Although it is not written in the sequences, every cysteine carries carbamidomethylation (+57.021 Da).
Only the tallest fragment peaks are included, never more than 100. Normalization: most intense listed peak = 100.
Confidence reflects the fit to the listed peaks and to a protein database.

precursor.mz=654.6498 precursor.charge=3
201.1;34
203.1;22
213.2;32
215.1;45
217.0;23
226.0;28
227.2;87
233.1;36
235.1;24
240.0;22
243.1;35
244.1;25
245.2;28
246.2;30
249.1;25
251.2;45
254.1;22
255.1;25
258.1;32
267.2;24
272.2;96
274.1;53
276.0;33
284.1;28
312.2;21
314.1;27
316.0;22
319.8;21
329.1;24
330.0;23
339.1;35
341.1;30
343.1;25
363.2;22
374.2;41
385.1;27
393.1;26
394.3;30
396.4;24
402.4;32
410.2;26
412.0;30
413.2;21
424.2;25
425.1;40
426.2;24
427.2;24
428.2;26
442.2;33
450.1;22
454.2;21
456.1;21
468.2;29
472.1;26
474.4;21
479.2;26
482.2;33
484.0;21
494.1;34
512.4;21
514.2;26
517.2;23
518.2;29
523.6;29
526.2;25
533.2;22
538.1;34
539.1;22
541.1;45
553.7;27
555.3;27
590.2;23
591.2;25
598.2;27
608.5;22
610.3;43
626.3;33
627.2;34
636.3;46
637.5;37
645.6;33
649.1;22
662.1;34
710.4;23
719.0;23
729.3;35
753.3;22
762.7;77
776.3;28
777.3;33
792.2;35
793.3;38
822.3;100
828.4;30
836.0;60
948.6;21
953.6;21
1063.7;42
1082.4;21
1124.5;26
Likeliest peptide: GSFFSLDENHVNTLEPR (0.99)
Elemental formula: C86H128N24O29
Precursor error: -0.2 ppm
Matched intensity: 14%
Bond coverage: 7 of 16
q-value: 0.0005
Protein: Glutathione hydrolase-like YwrD proenzyme (ywrD, O05218)
Order not shown by the fragments: G1-F3, L6-H10, N12-T13, L14-E15, P16-R17
Peaks accounted for: 272.2 (y2); 762.7 (y13(2+)); 836.0 (y14(2+)); 729.3 (y6); 442.2 (b8(2+) or y11(3+)); 828.4 (y7); 514.2 (y4); 526.2 (b5); 719.0 (y12(2+)); 254.1 (y2-H2O)

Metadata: Origin (species): Bacillus subtilis subsp. subtilis NCIB 3610 = ATCC 6051 = DSM 10. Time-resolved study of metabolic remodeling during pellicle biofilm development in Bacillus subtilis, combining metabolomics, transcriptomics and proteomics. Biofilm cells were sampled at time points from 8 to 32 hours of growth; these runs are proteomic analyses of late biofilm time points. Conditions of this sample: strain: NCIB 3610; material: pellicle biofilm cells; time: 28 h. Proteins were proteolysed with trypsin. Fragmentation = HCD. Fragment masses are of low resolution, good to about 0.5 m/z.